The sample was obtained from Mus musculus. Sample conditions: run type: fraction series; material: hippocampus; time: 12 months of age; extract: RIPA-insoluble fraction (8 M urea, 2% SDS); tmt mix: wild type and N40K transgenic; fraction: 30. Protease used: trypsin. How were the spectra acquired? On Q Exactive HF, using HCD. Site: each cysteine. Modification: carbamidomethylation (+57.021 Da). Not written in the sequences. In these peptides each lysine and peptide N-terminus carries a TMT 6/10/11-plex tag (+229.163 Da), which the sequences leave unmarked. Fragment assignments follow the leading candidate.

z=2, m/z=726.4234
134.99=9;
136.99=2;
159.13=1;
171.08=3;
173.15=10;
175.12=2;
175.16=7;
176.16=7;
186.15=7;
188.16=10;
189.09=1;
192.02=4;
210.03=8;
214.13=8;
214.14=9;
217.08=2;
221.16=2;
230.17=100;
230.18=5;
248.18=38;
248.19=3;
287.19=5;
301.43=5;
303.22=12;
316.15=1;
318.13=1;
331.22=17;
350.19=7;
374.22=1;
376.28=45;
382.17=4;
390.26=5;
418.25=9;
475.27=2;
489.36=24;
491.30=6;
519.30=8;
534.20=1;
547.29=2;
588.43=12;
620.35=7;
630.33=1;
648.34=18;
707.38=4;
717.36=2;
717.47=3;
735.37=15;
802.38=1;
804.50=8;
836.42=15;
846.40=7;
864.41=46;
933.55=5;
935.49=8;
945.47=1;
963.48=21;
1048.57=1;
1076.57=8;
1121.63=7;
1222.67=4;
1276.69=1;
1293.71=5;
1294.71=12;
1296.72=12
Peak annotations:
m/z 376.28: y1+
m/z 489.36: y2+
m/z 588.43: y3+
m/z 717.47: y4+
m/z 804.50: y5+
m/z 933.55: y6+
m/z 1121.63: y8+
m/z 331.22: b1+
m/z 418.25: b2+
m/z 519.30: b3+
m/z 648.34: b4+
m/z 735.37: b5+
m/z 864.41: b6+
m/z 963.48: b7+
m/z 1076.57: b8+
m/z 630.33: b4-H2O+
m/z 717.36: b5-H2O+
m/z 846.40: b6-H2O+
m/z 945.47: b7-H2O+
m/z 303.22: a1+
m/z 390.26: a2+
m/z 491.30: a3+
m/z 620.35: a4+
m/z 707.38: a5+
m/z 836.42: a6+
m/z 935.49: a7+
m/z 1048.57: a8+
m/z 171.08: int(ST-H2O)
m/z 189.09: int(ST)
m/z 217.08: int(ES)
m/z 316.15: int(SEV)
m/z 318.13: int(STE)
m/z 230.17: cleaved tag
Top hit: TSTESEVLK
Posterior probability: 99%
Mods: only the fixed ones
Formula: C57[13C]8H112N12[15N]2O22
Monoisotopic mass: 1450.8285 Da
Explained intensity: 69%
Cleavages seen: 8 of 8
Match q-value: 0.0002
Protein's organism: Mus musculus